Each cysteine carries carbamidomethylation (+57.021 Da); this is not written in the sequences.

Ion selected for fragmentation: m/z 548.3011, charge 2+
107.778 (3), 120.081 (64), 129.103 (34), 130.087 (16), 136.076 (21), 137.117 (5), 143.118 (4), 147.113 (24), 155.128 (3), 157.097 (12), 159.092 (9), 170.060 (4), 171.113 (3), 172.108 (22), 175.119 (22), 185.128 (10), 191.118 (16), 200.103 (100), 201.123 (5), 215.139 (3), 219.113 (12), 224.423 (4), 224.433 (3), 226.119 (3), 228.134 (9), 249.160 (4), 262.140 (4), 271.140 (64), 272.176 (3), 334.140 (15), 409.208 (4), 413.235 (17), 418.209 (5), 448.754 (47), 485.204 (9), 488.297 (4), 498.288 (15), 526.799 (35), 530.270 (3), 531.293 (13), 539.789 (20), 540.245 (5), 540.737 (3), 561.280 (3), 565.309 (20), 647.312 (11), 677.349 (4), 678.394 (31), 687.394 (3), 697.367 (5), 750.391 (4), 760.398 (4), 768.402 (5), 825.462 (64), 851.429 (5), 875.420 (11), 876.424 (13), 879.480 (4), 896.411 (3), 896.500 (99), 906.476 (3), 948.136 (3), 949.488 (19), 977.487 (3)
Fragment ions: 147.11 y1 +K; 262.14 y2 +D; 409.21 y3 +F; 565.31 y4 +R; 678.39 y5 +I; 825.46 y6 +F; 413.24 y6 2+; 896.50 y7 +A; 448.75 y7 2+; 498.29 y8 2+ +V; 200.10 b2 +[+43.0058]-GV; 271.14 b3 +A; 418.21 b4 +F; 531.29 b5 +I; 687.39 b6 +R; 949.49 b8 +FD; 129.10 y1-H2O; 130.09 y1-NH3; 879.48 y7-NH3; 172.11 a2; 539.79 parent-NH3 2+; 143.12 int. VA-CO; 171.11 int. VA; 191.12 int. AF-CO; 219.11 int. AF; 488.30 int. AFIR; 120.08 immonium F
Best match: [+43.0058]-GVAFIRFDK
Estimated probability: 99%
Alternatives: none in contention
Mods: carbamylation on the N-terminus
Molecular formula: C51H78N14O13
Monoisotopic mass: 1094.5873 Da
Mass error: +0.3 ppm
Explained intensity: 73%
Bond coverage: 8 of 8
Protein match: ELAV-like protein 1 (ELAVL1, Q15717)
Protein positions: 148-156
Taxon: Homo sapiens

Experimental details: Species of origin: Homo sapiens. The sample: material: cells; strain: 143B.TK- and its rho0 derivative (mixed); method: SILAC labelling, Q Exactive; silac mix: rho0 cells versus parental 143B.TK- cells. Protease used: trypsin. Acquired with HCD fragmentation.